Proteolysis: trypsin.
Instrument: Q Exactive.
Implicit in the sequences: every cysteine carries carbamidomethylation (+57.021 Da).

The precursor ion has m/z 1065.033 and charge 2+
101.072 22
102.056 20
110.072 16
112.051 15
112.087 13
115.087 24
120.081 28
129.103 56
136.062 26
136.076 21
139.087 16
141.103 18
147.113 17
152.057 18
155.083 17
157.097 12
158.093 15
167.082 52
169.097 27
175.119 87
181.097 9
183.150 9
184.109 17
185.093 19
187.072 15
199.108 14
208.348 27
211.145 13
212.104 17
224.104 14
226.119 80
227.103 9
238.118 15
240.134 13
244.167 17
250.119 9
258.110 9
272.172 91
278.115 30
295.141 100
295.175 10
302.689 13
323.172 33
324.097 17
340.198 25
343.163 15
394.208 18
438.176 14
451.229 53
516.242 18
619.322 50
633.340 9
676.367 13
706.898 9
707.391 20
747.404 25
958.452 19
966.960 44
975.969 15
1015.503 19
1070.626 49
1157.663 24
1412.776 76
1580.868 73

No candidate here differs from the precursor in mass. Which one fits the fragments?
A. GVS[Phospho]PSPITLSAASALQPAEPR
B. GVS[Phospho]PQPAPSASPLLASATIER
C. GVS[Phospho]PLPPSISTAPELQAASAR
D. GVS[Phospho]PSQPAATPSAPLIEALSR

(B)

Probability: 0.99
Fragment matches: y1+ 175.119, b3-H3PO4+ 226.119, y14+ 1412.776, y16+ 1580.868, a2+ 129.103, b5-H3PO4+ 451.229, internal PS-H2O 167.082, b7-H3PO4+ 619.322, y10+ 1070.626, b4-H3PO4+ 323.172, internal PA 169.097, y7+ 747.404, y11+ 1157.663, imm. Q 101.072, imm. E 102.056, internal PS 185.093, internal PQPA 394.208, internal PA-CO 141.103, b3+ 324.097, b2-H2O+ 139.087, internal PSAS 343.163, y1-NH3+ 158.093, imm. R-NH3 112.087, y6+ 676.367, internal PL 211.145, b2+ 157.097, internal PL-CO 183.150, y14++ 706.898